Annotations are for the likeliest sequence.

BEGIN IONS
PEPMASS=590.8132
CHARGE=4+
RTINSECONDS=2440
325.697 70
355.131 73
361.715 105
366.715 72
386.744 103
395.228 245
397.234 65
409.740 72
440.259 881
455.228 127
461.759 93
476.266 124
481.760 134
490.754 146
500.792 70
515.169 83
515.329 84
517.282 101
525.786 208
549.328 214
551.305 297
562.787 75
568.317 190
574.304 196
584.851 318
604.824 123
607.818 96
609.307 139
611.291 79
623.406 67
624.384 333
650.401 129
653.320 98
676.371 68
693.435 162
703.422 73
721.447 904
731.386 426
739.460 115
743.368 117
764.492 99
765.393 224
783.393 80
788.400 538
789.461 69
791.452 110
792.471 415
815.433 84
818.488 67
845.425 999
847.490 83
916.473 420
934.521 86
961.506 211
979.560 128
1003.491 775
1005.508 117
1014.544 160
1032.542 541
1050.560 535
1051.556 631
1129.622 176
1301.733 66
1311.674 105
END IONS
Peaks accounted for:
* 440.259 = y4
* 568.317 = y5 +Q
* 731.386 = y6 +Y
* 788.400 = y7 +G
* 845.425 = y8 +G
* 916.473 = y9 +A
* 1003.491 = y10 +S
* 783.393 = b7
* 1050.560 = b10 +PVA
* 525.786 = b10^2
* 574.304 = b11^2 +P
* 815.433 = b17^2
* 765.393 = b7-H2O
* 961.506 = b9-H2O
* 481.760 = b9-NH3^2
* 1032.542 = b10-H2O
* 1129.622 = b11-H2O
* 395.228 = internal-PPIS
* 650.401 = internal-PSLRPV
* 1051.556 = b10+i
Peptide call: EEAPSLRPVAPPISAGGYQPRPA
Estimated probability: 90%
Calculated monoisotopic mass: 2359.2284 Da; Precursor mass error: -2.0 ppm; Bonds covered: 10 of 22; Measured neutral mass: 2359.224 Da; Specificity: one end was not made by the enzyme; Order taken from the database: E1-R7, P8-A10, P12-I13, P20-A23

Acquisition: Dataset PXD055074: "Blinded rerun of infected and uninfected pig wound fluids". Sample organism: Sus scrofa domesticus. Conditions of this sample: material: wound fluid from dressing; time: 24 hours post infection (day 1); extract: endogenous peptides (30 kDa filtrate). The peptides come from proteins digested with trypsin. Analysis was carried out on timsTOF HT.